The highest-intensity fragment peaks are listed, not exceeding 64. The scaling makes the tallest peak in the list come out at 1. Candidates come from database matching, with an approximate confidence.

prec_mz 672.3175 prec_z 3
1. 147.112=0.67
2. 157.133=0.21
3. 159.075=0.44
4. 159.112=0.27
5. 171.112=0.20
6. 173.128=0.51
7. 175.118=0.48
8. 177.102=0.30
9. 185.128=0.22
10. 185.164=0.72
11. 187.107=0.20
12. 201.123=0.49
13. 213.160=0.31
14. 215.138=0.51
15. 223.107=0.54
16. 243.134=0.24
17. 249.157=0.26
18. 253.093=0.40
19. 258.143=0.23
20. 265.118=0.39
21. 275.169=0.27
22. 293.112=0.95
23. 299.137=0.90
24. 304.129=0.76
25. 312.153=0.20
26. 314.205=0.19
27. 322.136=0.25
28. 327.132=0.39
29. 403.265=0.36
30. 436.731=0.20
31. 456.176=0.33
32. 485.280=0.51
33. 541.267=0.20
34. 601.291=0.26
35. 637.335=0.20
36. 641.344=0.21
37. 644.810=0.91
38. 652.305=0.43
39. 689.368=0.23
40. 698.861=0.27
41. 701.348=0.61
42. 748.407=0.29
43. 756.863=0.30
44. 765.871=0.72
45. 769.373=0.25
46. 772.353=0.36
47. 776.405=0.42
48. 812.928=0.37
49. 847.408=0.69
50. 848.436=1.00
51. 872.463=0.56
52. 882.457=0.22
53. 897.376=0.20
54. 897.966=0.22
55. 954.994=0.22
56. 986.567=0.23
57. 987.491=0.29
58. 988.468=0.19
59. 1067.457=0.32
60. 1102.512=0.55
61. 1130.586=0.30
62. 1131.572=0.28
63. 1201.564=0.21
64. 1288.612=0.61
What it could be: {"ASYYEISVDDGPWEKQK": "99%"}
Monoisotopic mass: 2013.9320 Da
Mass error: -0.7 ppm
Matched intensity: 37%
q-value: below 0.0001
Source protein: NAD kinase 2, mitochondrial (NADK2, Q4G0N4)
Protein's organism: Homo sapiens
Assignments: 147.11 is y(1), 275.17 is y(2), 403.27 is y(3), 872.46 is y(7), 436.73 is y(7)++, 987.49 is y(8), 1102.51 is y(9), 1201.56 is y(10), 601.29 is y(10)++, 1288.61 is y(11), 644.81 is y(11)++, 701.35 is y(12)++, 765.87 is y(13)++, 847.41 is y(14)++, 159.08 is b(2), 322.14 is b(3), 258.14 is y(2)-NH3, 756.86 is y(13)-H2O++, 304.13 is b(3)-H2O, 456.18 is internal YYE

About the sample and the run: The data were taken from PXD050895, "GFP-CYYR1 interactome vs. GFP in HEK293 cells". The biological source of the sample is Homo sapiens. The sample: strain: HEK293; material: cell lysate; extract: GFP-Trap affinity pull-down. Enzymatic digestion was performed using trypsin. Instrument = Q Exactive HF-X; fragmentation = HCD.